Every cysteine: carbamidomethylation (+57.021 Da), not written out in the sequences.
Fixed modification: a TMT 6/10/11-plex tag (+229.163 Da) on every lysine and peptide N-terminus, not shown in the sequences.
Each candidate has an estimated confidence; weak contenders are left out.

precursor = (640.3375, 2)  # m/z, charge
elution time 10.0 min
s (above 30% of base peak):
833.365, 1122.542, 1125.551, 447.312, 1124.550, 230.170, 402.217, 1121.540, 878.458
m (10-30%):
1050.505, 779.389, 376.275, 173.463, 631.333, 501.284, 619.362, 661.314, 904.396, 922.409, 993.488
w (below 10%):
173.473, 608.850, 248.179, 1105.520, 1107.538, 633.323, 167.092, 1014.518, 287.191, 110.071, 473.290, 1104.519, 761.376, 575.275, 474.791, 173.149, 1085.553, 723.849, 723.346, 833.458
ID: GN(deam)VCGDAK, probability 99%
Monoisotopic mass: 1278.6644 Da | Precursor mass error: -3.1 ppm | Explained intensity: 50% | Source protein: Elongation factor 1-alpha (CTHT_0012210, G0S136) | Location: 322-329 | Protein's organism: Chaetomium thermophilum
What each peak is:
230.17  cleaved tag
287.19  b(1)
376.28  y(1)
402.22  b(2)
447.31  y(2)
473.29  a(3)
501.28  b(3)
619.36  y(4)
631.33  precursor-18^2
633.32  a(4)
661.31  b(4)
761.38  y(5)-18
779.39  y(5)
833.37  b(6)
878.46  y(6)
904.40  b(7)
993.49  y(7)

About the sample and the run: Derived from Thermochaetoides thermophila. The sample: strain: CGMCC 3.17990; material: mycelium; medium: CCM medium; time: 3 days growth; temperature: 30, 50 and 55 °C mixed in one TMT set; fraction: 5. Peptides were produced with trypsin as the protease. The spectra come from Q Exactive Plus, and fragmentation was by HCD.